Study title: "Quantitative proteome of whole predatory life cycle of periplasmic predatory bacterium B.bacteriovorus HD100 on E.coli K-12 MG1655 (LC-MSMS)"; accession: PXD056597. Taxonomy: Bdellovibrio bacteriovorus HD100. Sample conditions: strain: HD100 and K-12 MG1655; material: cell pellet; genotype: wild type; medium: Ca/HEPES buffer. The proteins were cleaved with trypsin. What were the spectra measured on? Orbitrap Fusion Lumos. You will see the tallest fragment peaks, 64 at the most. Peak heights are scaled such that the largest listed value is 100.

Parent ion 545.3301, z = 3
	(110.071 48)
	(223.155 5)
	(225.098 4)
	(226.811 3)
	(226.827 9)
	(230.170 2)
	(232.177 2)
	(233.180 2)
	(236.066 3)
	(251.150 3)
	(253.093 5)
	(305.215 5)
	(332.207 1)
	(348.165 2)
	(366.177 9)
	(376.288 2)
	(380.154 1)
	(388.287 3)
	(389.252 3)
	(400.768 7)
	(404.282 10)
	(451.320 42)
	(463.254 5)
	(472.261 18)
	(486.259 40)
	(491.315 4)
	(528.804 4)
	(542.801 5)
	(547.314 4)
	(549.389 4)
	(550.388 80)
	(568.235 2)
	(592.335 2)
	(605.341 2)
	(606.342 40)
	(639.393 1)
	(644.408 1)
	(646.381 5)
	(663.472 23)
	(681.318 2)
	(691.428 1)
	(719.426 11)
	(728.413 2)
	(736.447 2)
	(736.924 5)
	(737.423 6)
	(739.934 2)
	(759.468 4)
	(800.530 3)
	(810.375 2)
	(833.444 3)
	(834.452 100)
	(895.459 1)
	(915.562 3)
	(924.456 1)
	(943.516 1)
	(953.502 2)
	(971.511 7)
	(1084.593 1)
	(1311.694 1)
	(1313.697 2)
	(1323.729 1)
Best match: [TMTpro]-VSDIDHIVK[TMTpro]
ID confidence: secure, 99%
Calculated monoisotopic mass: 1632.9696 Da
Bond coverage: 8 of 8
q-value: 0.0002
Annotation:
	(110.071 48) = Imm-H
	(223.155 5) = internal HI-CO
	(225.098 4) = internal DH-CO
	(226.811 3) = unknown
	(226.827 9) = unknown
	(230.170 2) = unknown
	(232.177 2) = unknown
	(233.180 2) = unknown
	(236.066 3) = unknown
	(251.150 3) = internal HI
	(253.093 5) = internal DH
	(305.215 5) = whole tag
	(332.207 1) = unknown
	(348.165 2) = unknown
	(366.177 9) = internal IDH
	(376.288 2) = a1
	(380.154 1) = unknown
	(388.287 3) = unknown
	(389.252 3) = unknown
	(400.768 7) = y4(2+)
	(404.282 10) = b1
	(451.320 42) = y1
	(463.254 5) = unknown
	(472.261 18) = unknown
	(486.259 40) = b6(2+)
	(491.315 4) = b2
	(528.804 4) = unknown
	(542.801 5) = b7(2+)
	(547.314 4) = unknown
	(549.389 4) = unknown
	(550.388 80) = y2
	(568.235 2) = unknown
	(592.335 2) = b8(2+)
	(605.341 2) = unknown
	(606.342 40) = b3
	(639.393 1) = unknown
	(644.408 1) = unknown
	(646.381 5) = unknown
	(663.472 23) = y3
	(681.318 2) = unknown
	(691.428 1) = a4
	(719.426 11) = b4
	(728.413 2) = unknown
	(736.447 2) = unknown
	(736.924 5) = unknown
	(737.423 6) = unknown
	(739.934 2) = unknown
	(759.468 4) = unknown
	(800.530 3) = y4
	(810.375 2) = unknown
	(833.444 3) = unknown
	(834.452 100) = b5
	(895.459 1) = unknown
	(915.562 3) = y5
	(924.456 1) = unknown
	(943.516 1) = a6
	(953.502 2) = b6-H2O
	(971.511 7) = b6
	(1084.593 1) = b7
	(1311.694 1) = unknown
	(1313.697 2) = unknown
	(1323.729 1) = unknown